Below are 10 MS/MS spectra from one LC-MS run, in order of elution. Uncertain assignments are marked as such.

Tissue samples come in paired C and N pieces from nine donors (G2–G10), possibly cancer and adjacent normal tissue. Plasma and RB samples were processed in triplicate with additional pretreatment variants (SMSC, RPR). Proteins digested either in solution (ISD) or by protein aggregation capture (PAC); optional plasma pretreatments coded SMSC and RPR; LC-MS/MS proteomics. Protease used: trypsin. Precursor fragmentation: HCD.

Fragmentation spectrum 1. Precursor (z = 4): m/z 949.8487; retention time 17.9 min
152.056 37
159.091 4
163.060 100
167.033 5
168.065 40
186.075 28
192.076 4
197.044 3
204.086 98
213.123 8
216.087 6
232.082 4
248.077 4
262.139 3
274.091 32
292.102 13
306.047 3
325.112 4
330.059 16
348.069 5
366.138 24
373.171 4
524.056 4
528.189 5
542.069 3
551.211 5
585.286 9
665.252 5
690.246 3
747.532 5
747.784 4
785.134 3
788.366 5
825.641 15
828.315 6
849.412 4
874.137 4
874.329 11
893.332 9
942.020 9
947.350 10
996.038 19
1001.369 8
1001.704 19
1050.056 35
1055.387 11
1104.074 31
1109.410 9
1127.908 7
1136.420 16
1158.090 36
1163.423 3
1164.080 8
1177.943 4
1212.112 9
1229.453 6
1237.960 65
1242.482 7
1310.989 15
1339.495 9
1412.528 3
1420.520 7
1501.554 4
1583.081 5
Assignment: WGQNC(+57.02)SC(+57.02)HHGGYYNC(+57.02)EDK plus an N-glycan near 1525 Da; its composition is open, 90%
Matched peaks: immonium W = 159.091, HexNAc-2H2O = 168.065, HexNAc-H2O = 186.075, HexNAc = 204.086, y2 = 262.139, HexHexNAc = 366.138, y3-18 = 373.171, Hex2HexNAc = 528.189, y4 = 551.211, y5 = 665.252, Y1^3+ = 825.641, y6 = 828.315, Y1+Fuc^3+ = 874.329, Y2^3+ = 893.332, Y2+Fuc^3+ = 942.020, Y3^3+ = 947.350, Y4^3+ = 1001.369, Y4^3+ M+1 = 1001.704, Y5^3+ = 1055.387, Y0^2+ = 1136.420, Y1^2+ = 1237.960, y10 = 1242.482, Y1+Fuc^2+ = 1310.989, Y2^2+ = 1339.495, Y2+Fuc^2+ = 1412.528, Y3^2+ = 1420.520, Y4^2+ = 1501.554

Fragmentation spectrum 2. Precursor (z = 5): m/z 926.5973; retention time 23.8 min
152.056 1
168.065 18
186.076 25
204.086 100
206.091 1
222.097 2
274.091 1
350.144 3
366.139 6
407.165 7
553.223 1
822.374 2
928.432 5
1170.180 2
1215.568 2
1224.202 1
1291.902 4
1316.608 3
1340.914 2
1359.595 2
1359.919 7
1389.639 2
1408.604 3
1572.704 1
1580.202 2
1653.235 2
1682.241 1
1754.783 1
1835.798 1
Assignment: no confident match

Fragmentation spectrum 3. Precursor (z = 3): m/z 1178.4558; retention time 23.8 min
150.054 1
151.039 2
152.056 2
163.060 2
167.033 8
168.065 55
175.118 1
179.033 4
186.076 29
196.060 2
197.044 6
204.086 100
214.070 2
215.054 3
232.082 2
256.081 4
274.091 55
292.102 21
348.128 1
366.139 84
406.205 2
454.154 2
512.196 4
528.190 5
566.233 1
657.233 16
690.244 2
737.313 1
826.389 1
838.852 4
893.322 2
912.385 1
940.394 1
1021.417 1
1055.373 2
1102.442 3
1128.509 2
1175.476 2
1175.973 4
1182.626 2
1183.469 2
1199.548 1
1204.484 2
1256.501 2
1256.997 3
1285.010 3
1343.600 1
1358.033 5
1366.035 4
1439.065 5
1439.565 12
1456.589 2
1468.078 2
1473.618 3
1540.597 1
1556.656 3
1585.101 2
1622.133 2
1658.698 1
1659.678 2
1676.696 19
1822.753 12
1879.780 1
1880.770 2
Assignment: C(+57.02)N(+2059.73)ASSQFLC(+57.02)SSGR, 90%
Error: -0.9 ppm | Cleavages seen: 6 of 12 | Order taken from the database: C1-N2, S4-Q6, F7-L8, S10-G12
Matched peaks: HexNAc-2H2O = 168.065, y1 = 175.118, HexNAc-H2O = 186.076, HexNAc = 204.086, NeuAc-H2O = 274.091, NeuAc = 292.102, HexHexNAc = 366.139, y4 = 406.205, HexHexNAcFuc = 512.196, Hex2HexNAc = 528.190, y5 = 566.233, HexHexNAcNeuAc = 657.233, Y0^2+ = 737.313, y7 = 826.389, Y1^2+ = 838.852, Y2^2+ = 940.394, Y3^2+ = 1021.417, Y4^2+ = 1102.442, y10 = 1128.509, Y5^2+ = 1183.469, y11 = 1199.548, Y0 = 1473.618, Y1 = 1676.696, Y1+Fuc = 1822.753, Y2 = 1879.780, Y2 M+1 = 1880.770

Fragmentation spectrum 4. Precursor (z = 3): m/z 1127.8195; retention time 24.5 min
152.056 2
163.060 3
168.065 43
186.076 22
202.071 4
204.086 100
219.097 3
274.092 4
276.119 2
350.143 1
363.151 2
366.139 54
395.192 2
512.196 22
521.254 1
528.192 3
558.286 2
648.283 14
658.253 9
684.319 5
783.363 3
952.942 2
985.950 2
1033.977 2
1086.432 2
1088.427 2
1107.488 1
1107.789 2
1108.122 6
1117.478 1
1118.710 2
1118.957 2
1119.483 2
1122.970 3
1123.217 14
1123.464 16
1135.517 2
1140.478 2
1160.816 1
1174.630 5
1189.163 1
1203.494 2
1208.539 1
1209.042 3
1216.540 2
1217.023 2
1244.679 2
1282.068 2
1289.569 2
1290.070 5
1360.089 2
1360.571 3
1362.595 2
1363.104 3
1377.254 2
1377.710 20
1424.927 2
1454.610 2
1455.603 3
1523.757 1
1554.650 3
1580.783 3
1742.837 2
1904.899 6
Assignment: no peptide assigned

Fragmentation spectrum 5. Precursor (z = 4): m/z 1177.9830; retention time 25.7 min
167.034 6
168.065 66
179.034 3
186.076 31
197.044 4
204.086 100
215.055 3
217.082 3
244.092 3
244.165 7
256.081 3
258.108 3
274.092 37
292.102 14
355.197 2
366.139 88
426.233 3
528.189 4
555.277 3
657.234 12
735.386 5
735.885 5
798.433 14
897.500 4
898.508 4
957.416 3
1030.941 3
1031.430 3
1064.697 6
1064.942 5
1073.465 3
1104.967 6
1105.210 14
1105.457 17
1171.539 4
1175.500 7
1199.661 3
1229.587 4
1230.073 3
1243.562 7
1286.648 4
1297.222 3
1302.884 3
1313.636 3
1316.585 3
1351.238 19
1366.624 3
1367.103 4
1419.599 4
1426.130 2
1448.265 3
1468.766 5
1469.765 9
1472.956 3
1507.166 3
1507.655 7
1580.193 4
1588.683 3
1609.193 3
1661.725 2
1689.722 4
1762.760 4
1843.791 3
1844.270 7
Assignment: no reliable match

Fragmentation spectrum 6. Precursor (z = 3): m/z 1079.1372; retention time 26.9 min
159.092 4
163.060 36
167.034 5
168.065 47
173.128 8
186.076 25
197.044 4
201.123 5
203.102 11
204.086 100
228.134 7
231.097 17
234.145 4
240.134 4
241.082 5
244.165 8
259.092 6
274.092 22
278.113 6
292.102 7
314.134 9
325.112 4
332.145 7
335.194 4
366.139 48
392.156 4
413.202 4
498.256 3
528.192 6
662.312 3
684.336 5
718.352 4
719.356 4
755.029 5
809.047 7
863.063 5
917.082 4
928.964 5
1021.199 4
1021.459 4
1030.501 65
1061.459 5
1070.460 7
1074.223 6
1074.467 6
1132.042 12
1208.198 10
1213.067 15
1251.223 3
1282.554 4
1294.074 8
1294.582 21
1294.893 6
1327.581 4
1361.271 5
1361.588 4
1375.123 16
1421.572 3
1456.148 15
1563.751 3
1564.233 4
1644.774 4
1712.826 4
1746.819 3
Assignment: VQWEKNTTSVWYTSK, glycosylated (about 1378 Da of glycan, composition uncertain), 90%
Matched peaks: HexNAc-2H2O = 168.065, HexNAc-H2O = 186.076, int TT = 203.102, HexNAc = 204.086, b2 = 228.134, y2 = 234.145, y3 = 335.194, HexHexNAc = 366.139, y4 = 498.256, Hex2HexNAc = 528.192, y5 = 684.336, Y2^3+ = 755.029, Y3^3+ = 809.047, Y4^3+ = 863.063, Y5^3+ = 917.082, Y0^2+ = 928.964, Y1^2+ = 1030.501, Y2^2+ = 1132.042, Y3^2+ = 1213.067, Y5^2+ = 1375.123

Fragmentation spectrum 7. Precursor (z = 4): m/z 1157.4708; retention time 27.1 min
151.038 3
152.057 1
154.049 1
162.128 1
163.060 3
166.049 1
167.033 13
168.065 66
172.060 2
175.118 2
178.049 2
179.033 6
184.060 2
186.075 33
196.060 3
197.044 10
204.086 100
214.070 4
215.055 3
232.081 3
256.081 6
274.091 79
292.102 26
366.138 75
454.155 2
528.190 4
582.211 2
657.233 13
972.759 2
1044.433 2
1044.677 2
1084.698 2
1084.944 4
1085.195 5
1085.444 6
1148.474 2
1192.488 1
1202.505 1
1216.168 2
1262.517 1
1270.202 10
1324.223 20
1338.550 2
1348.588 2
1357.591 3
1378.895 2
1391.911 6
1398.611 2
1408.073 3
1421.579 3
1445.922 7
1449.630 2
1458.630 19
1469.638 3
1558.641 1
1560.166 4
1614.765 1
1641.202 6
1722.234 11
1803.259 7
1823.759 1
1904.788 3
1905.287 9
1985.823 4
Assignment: no confident match

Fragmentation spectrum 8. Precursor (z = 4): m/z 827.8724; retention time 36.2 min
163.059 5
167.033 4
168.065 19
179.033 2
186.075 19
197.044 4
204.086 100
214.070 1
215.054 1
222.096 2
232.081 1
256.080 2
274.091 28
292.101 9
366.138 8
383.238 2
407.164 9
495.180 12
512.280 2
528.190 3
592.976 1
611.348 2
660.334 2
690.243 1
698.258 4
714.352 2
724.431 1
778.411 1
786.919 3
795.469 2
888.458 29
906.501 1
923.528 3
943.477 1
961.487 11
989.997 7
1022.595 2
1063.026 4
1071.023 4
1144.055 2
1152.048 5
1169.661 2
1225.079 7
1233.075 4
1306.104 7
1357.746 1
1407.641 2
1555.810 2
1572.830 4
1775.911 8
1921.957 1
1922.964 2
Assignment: TN(+1735.63)STFVQALVEHVK, 90%
Error: +0.1 ppm | Cleavages seen: 9 of 13 | Order taken from the database: T1-N2, S3-T4, H12-K14
Matched peaks: HexNAc-2H2O = 168.065, HexNAc-H2O = 186.075, HexNAc = 204.086, NeuAc-H2O = 274.091, NeuAc = 292.101, HexHexNAc = 366.138, y3 = 383.238, y4 = 512.280, Hex2HexNAc = 528.190, y5 = 611.348, Y2^3+ = 660.334, Y3^3+ = 714.352, y6 = 724.431, Y0^2+ = 786.919, y7 = 795.469, Y1^2+ = 888.458, y8-17 = 906.501, y8 = 923.528, Y1+Fuc^2+ = 961.487, Y2^2+ = 989.997, y9 = 1022.595, Y2+Fuc^2+ = 1063.026, Y3^2+ = 1071.023, Y4^2+ = 1152.048, y10 = 1169.661, Y5^2+ = 1233.075, y12 = 1357.746, Y0 = 1572.830, Y1 = 1775.911, Y1+Fuc = 1921.957, Y1+Fuc M+1 = 1922.964

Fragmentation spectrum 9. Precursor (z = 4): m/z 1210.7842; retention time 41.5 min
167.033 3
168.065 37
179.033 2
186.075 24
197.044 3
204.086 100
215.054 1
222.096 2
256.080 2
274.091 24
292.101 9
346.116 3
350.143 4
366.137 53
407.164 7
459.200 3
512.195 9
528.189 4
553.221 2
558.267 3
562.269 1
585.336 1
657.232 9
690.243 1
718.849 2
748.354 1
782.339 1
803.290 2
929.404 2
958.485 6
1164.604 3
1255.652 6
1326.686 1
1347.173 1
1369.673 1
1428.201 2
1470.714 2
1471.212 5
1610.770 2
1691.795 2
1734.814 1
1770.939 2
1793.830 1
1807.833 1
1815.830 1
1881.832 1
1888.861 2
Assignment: unknown

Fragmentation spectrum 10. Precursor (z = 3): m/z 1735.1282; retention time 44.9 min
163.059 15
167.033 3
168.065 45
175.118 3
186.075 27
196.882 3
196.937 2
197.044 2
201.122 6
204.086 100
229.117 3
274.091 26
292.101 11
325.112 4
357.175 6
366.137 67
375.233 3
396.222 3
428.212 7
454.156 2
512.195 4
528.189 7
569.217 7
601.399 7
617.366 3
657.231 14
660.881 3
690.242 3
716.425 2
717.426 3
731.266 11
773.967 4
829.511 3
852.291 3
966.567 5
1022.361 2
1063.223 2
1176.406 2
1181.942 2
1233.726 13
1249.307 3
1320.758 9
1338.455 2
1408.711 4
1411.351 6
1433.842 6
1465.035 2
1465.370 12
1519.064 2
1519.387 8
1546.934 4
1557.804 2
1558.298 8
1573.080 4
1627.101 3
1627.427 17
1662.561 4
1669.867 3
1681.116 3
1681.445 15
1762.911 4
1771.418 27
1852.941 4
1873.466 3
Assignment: DLQAPLGQSFSC(+57.02)SNSSIILSPAVHLDLLSLR carrying about 1865 Da of N-glycan of unsettled composition, 90%
Matched peaks: HexNAc-2H2O = 168.065, y1 = 175.118, HexNAc-H2O = 186.075, a2 = 201.122, HexNAc = 204.086, b2 = 229.117, b3 = 357.175, HexHexNAc = 366.137, y3 = 375.233, int PLGQ = 396.222, b4 = 428.212, Hex2HexNAc = 528.189, y5 = 601.399, y11^2+ = 617.366, y12^2+ = 660.881, y6 = 716.425, y13^2+ = 717.426, y14^2+ = 773.967, y7 = 829.511, y8 = 966.567, y11 = 1233.726, y12 = 1320.758, y13 = 1433.842, y14 = 1546.934, Y0^2+ = 1669.867, Y1^2+ = 1771.418